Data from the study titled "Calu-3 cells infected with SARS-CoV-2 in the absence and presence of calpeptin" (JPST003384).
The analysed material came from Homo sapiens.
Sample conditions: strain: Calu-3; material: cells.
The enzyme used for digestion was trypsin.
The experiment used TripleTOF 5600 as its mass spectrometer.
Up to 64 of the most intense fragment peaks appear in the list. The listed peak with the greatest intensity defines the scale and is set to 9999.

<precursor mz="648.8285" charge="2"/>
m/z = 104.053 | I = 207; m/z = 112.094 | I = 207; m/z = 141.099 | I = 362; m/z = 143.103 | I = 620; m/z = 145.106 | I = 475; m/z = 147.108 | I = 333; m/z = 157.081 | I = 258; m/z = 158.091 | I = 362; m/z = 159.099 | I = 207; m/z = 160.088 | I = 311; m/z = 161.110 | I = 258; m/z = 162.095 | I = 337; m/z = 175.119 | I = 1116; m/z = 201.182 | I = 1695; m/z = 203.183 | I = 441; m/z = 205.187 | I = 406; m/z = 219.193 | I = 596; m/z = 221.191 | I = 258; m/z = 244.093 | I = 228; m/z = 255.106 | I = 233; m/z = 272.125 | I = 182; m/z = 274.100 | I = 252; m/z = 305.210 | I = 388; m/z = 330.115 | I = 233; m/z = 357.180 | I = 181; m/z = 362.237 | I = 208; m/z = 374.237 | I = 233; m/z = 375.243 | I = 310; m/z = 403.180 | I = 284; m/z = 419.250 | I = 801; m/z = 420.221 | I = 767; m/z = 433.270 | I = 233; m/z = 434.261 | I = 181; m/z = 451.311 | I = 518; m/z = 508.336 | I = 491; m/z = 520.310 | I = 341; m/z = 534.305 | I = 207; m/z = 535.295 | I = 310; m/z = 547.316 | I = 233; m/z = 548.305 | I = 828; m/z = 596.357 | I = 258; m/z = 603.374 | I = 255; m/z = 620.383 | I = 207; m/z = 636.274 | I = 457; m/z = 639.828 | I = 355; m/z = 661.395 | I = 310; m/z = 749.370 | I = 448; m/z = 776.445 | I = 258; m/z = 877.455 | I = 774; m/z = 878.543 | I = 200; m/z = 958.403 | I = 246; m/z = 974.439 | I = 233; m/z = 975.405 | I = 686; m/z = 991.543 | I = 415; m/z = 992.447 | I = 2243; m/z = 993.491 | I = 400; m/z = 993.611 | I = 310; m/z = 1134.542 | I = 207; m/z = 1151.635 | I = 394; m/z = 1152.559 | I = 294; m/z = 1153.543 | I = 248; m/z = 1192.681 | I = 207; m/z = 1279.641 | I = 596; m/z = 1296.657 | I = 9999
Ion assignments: 175.119: y1 +R, 636.274: y5, 749.370: y6 +I, 419.250: b1 +[+304.2054]-N, 548.305: b2 +E, 661.395: b3 +I, 877.455: b5 +SE, 158.091: y1-NH3, 403.180: y3-NH3, 520.310: a2, 639.828: precursor-H2O^2+, 1296.657: precursor, 104.053: imm(M)
Putative IDs: {"[+304.2054]-NEISEMNR": "98%"}
PTMs: an iTRAQ 8-plex tag on the N-terminus; Calculated monoisotopic mass: 1295.6447 Da; Mass error: -1.7 ppm; Share of listed intensity explained: 45%; Cleavages seen: 5 of 7; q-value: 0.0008; Stretches of unproven order: S4-E5, M6-N7